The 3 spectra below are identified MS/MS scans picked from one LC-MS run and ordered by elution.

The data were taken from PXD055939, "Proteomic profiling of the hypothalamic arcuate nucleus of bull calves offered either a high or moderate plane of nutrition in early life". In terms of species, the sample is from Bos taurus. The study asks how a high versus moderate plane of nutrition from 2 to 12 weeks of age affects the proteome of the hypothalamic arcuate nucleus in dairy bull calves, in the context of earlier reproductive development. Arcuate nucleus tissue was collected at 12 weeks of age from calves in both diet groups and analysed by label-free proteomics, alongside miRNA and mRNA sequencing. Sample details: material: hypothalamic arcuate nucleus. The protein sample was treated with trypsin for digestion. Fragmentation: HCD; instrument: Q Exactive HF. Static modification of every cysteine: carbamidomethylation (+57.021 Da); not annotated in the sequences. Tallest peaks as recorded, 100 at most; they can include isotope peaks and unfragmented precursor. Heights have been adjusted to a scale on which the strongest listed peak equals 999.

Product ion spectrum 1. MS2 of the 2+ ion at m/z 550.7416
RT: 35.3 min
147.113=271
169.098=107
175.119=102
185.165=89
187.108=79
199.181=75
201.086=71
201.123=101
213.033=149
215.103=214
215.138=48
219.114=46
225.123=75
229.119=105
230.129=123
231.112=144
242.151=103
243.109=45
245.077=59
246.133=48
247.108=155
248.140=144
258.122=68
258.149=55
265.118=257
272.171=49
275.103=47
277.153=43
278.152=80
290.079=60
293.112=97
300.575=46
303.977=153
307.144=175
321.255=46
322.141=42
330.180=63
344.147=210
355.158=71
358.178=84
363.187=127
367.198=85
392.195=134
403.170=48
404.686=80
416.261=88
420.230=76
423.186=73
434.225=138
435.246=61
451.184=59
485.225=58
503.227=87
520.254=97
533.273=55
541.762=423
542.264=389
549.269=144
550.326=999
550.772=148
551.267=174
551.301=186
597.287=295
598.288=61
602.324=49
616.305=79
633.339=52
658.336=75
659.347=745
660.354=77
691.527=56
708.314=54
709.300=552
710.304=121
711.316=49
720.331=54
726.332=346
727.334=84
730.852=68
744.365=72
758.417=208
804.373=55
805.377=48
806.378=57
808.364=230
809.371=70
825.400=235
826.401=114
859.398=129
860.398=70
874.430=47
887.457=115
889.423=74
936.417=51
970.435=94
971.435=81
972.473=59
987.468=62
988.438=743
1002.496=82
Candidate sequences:
#1 EYVCELCK, probability 0.90
Mods: only the fixed ones
Residues the ladder does not order: E1-Y2, C4-E5
Explained peaks: y1 (147.113) | a2 (265.118) | b2-18 (275.103) | b2 (293.112) | y2 (307.144) | y5(2+) (355.158) | y6(2+) (404.686) | y3 (420.230) | y5 (709.300) | y5+i (710.304) | y6 (808.364) | y6+i (809.371)
Probably co-isolated: VDEVGGEALGR (2+), giving y1 (175.119) | b2 (215.103) | b3 (344.147) | y4 (416.261) | y6 (602.324) | y7 (659.347) | y8 (758.417) | y9 (887.457)

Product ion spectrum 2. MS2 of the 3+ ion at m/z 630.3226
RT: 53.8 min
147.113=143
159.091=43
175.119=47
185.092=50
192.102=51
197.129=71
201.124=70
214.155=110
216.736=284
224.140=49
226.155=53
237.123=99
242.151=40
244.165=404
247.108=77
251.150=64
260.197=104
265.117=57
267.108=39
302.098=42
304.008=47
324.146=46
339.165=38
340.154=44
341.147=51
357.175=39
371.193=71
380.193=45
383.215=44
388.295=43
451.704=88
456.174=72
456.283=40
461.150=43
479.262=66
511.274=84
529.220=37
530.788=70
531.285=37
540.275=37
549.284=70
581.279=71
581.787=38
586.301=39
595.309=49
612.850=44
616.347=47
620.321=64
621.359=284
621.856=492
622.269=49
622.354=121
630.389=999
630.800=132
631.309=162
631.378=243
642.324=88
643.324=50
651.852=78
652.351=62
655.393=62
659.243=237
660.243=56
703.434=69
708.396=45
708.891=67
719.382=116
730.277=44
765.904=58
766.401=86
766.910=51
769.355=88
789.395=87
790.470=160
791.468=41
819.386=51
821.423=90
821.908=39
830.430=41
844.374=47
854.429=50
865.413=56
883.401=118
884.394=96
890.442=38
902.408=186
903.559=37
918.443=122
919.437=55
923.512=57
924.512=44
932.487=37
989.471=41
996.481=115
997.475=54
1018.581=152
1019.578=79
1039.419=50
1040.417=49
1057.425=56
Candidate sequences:
#1 ETQDLIEHGELLQAHR, probability 0.90
Mods: none
Residues the ladder does not order: E1-Q3, G9-L12
Explained peaks: y1 (175.119) | b3-18 (341.147) | y3 (383.215) | b4-18 (456.174) | y4 (511.274) | y9(2+) (530.788) | y9(2+)+i (531.285) | y10-18(2+) (586.301) | y10(2+) (595.309) | y11(2+) (651.852) | y11(2+)+i (652.351) | y12(2+) (708.396) | y12(2+)+i (708.891) | y13(2+) (765.904) | y13(2+)+i (766.401) | b14(2+) (789.395) | y14-17(2+) (821.423) | y8 (923.512) | y8+i (924.512)
Probably co-isolated: LHEVYFEAPTCQGDPK (3+), giving y1 (147.113) | y2 (244.165) | b2 (251.150) | b3 (380.193) | b4 (479.262) | b5 (642.324) | y8 (902.408) | b7 (918.443) | b8 (989.471)

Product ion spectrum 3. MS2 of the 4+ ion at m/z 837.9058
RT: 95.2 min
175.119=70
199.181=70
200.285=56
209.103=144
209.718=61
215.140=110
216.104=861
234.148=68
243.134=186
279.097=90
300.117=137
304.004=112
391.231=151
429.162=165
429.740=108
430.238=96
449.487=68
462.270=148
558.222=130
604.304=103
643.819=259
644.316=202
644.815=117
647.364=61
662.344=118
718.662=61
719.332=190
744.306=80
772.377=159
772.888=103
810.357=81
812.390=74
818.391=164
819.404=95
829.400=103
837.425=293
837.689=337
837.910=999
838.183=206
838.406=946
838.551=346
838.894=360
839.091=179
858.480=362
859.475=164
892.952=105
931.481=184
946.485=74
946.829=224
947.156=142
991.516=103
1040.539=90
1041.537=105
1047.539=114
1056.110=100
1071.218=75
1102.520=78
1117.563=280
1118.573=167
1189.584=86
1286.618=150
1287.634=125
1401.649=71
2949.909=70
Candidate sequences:
#1 IEVEQALAHPYLEQYYDPSDEPVAEAPFK, probability 0.90
Mods: none
Residues the ladder does not order: I1-E2, V3-H9, P10-Y15, D20-E21, P22-V23, A24-E25, P27-K29
Explained peaks: a2 (215.140) | b2 (243.134) | internal-DPS (300.117) | y3 (391.231) | internal-PSDE (429.162) | y8(2+) (429.740) | y8(2+)+i (430.238) | y4 (462.270) | y12(2+) (643.819) | y12(2+)+i (644.316) | y12(2+)+2i (644.815) | y6 (662.344) | y8 (858.480) | y8+i (859.475) | b15(2+) (892.952) | b9 (991.516) | y10 (1102.520) | y11 (1189.584) | y12 (1286.618) | y13 (1401.649)